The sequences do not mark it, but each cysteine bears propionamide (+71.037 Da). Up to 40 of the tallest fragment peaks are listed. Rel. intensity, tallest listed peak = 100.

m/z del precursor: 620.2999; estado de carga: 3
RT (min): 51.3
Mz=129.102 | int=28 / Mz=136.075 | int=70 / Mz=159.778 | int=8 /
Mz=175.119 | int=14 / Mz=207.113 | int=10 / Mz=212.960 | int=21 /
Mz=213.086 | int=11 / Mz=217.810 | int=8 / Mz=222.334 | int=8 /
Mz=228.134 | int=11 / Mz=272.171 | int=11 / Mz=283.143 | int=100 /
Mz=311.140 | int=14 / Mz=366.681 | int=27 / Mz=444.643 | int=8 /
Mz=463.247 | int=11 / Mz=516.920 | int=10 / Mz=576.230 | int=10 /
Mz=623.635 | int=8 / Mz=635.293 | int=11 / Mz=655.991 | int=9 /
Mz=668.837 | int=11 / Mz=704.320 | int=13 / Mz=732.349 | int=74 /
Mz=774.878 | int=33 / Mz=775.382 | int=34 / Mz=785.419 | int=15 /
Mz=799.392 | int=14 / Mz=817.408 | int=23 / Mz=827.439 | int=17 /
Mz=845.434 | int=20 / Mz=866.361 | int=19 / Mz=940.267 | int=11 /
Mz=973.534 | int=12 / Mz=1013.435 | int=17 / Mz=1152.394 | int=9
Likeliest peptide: YFPDYAEKIPGDSTQK
ID confidence: 90%
PTMs: none; Molecular formula: C85H123N19O28; Calculated mass: 1857.8785 Da; Explained intensity: 69%; From protein: Omega-amidase NIT2 (NIT2, Q2T9R6); Taxon: Bos taurus
Fragment matches:
129.102  y1-18
136.075  Imm-Y
213.086  internal-PD
283.143  a2
311.140  b2
366.681  y7^2
463.247  y4
516.920  y14^3
576.230  internal-PDYAE
635.293  y6
668.837  y12^2
704.320  internal-PDYAEK
732.349  y7
774.878  y14^2
775.382  y14^2 iso1
827.439  y8-18
845.434  y8
973.534  y9

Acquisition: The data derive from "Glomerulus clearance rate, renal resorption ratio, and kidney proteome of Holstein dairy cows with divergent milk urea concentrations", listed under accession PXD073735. The sample is from Bos taurus. Experimental condition: strain: German Holstein; material: kidney cortex and medulla; medium: total mixed ration, 15% crude protein. Protease: trypsin. Run on Q Exactive HF.